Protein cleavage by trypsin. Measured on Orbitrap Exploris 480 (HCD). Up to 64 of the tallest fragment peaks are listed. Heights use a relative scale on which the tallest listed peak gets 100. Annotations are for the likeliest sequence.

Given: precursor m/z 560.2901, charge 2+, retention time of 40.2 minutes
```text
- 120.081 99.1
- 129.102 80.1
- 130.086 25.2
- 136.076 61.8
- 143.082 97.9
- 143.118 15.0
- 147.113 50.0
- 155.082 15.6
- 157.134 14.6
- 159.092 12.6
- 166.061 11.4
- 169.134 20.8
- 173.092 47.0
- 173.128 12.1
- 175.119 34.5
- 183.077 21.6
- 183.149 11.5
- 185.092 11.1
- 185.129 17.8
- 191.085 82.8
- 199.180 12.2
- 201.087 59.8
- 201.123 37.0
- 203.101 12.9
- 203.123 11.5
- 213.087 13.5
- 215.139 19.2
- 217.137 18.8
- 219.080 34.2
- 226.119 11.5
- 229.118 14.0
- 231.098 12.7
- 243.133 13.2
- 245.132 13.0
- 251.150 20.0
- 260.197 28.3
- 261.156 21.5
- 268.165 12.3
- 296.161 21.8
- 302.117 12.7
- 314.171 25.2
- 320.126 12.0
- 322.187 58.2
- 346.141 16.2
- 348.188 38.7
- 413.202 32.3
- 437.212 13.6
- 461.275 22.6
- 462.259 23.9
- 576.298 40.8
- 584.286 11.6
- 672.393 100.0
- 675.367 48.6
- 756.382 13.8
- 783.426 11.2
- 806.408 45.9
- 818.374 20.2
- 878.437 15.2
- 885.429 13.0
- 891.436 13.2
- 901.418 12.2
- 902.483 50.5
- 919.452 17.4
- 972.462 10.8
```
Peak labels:
147.113,y(1) +K
261.156,y(2) +N
348.188,y(3) +S
461.275,y(4) +I
576.298,y(5) +D
675.367,y(6) +V
806.408,y(7) +M
201.087,b(2) +EA
314.171,b(3) +I
129.102,y(1)-H2O
130.086,y(1)-NH3
183.077,b(2)-H2O
296.161,b(3)-H2O
173.092,a(2)
346.141,int(MVD)
Likeliest peptide: EAIMVDISNK
Confidence in the match: 99%
PTMs: none; Calculated mass: 1118.5642 Da; Intensity explained: 31%; Precursor neutral mass: 1118.566 Da; Stretches of unproven order: E1-A2